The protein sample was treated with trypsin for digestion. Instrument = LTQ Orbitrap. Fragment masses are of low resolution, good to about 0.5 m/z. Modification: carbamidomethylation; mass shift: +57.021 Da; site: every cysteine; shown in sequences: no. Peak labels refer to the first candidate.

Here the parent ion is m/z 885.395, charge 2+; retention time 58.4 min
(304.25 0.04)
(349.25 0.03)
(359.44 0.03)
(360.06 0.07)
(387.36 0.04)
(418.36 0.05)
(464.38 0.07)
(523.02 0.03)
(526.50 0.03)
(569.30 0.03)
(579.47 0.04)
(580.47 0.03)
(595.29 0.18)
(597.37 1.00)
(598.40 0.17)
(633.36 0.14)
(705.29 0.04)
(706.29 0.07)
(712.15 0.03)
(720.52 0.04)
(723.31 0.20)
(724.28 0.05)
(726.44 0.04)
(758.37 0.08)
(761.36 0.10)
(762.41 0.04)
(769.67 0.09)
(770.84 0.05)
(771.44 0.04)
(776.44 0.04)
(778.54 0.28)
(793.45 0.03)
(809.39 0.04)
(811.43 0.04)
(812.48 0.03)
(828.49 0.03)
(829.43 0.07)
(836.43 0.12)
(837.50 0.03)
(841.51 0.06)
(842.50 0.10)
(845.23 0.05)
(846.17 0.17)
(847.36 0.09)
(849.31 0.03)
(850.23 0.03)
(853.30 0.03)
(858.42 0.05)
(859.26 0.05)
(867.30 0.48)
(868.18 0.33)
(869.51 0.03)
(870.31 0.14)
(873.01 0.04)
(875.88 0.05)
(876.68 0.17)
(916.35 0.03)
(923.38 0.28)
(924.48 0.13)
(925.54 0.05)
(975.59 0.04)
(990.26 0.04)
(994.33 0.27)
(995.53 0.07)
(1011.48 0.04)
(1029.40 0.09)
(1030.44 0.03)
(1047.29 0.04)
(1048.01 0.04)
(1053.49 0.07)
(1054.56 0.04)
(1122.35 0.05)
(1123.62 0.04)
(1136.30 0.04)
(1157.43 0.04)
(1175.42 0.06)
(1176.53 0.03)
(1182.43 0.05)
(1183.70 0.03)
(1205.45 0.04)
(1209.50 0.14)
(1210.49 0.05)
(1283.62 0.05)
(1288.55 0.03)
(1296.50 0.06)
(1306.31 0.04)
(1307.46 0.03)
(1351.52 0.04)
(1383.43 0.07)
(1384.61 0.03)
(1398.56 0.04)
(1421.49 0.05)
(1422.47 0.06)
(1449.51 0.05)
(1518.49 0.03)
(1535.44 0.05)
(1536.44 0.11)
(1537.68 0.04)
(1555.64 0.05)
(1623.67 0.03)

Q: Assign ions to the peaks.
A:
y3: 349.25
y4: 464.38
y5: 595.29
y6: 723.31
y7: 836.43
y8: 923.38
y9: 994.33
y10: 1122.35
y11: 1209.50
y12: 1296.50
y15: 1555.64
y15^2+: 778.54
b4: 387.36
b8: 776.44
b12: 1175.42
b14: 1421.49
b15: 1536.44
b16: 1623.67
y6-H2O: 705.29
y6-NH3: 706.29
b8-H2O: 758.37
b9-H2O: 829.43
b10-H2O: 916.35
b11-H2O: 1029.40
b12-H2O: 1157.43
b13-H2O: 1288.55
prec-H2O^2+: 876.68
y6 M+1: 724.28
y7 M+1: 837.50
y8 M+1: 924.48
y9 M+1: 995.53
b12 M+1: 1176.53
y11 M+1: 1210.49

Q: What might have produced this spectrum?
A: TLGDSSSQASLQMDDSK - confident

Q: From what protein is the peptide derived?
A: Inositol hexakisphosphate kinase 1 (KCS1, Q12494), residues 603 to 619.

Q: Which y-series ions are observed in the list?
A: y3, y4, y5, y6, y7, y8, y9, y10, y11, y12 and y15.